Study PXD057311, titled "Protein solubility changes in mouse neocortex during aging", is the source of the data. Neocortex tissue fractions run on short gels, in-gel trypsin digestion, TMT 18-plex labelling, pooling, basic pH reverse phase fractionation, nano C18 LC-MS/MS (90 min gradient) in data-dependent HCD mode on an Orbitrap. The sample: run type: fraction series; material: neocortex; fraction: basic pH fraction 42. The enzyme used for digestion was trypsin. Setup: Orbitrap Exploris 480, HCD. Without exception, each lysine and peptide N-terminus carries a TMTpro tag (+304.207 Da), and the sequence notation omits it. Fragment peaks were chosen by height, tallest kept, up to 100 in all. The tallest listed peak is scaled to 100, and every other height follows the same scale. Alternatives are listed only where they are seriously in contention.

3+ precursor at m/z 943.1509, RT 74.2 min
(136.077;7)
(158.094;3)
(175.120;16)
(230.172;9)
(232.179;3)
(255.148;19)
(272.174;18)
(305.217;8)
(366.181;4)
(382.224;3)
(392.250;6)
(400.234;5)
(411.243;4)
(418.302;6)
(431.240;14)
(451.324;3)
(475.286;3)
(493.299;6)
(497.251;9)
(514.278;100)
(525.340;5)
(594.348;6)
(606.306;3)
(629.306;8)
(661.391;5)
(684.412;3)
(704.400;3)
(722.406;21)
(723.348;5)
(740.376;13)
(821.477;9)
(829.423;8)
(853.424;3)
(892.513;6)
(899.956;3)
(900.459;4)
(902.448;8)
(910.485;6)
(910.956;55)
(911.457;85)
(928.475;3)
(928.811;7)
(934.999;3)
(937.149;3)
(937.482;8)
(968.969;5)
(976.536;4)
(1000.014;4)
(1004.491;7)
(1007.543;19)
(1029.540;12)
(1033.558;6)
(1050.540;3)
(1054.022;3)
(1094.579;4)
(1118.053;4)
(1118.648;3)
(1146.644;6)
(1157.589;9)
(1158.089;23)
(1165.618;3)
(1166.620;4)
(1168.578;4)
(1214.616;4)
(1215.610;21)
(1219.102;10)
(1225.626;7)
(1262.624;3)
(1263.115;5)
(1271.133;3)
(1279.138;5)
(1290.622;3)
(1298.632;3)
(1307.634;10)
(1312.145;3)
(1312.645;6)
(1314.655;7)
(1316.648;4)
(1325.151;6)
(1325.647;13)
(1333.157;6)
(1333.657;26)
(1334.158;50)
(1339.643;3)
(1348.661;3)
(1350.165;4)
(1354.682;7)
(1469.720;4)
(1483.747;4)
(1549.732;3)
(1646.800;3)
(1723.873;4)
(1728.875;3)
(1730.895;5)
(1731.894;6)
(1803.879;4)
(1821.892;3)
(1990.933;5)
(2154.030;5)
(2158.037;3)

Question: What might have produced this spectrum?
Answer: {"STTQVADSAYQRGESLTVDNQPR": "very strong"}

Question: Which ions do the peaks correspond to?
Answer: 136.077 -> imm. Y | 158.094 -> y1-NH3 | 175.120 -> y1 | 255.148 -> y2-NH3 | 272.174 -> y2 | 305.217 -> cleaved tag | 382.224 -> y3-H2O | 392.250 -> b1 | 400.234 -> y3 | 475.286 -> b2-H2O | 493.299 -> b2 | 497.251 -> y4-NH3 | 514.278 -> y4 | 594.348 -> b3 | 629.306 -> y5 | 704.400 -> b4-H2O | 722.406 -> b4 | 821.477 -> b5 | 829.423 -> y7 | 892.513 -> b6 | 899.956 -> b14²⁺ | 900.459 -> b14²⁺+i | 902.448 -> y16-NH3²⁺ | 910.956 -> y16²⁺ | 911.457 -> y16²⁺+i | 937.149 -> p-H2O³⁺ | 937.482 -> p-NH3³⁺ | 1000.014 -> b16²⁺ | 1007.543 -> b7 | 1029.540 -> y9 | 1050.540 -> b17²⁺ | 1094.579 -> b8 | 1157.589 -> b19²⁺ | 1158.089 -> b19²⁺+i | 1165.618 -> b9 | 1214.616 -> b20²⁺ | 1215.610 -> y11 | 1354.682 -> y12-NH3 | 1803.879 -> y16-NH3

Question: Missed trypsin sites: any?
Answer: Cleavage did not occur after R12; the total is 1.

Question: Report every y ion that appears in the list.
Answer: y1, y2, y3, y4, y5, y7, y9, y11 and y16.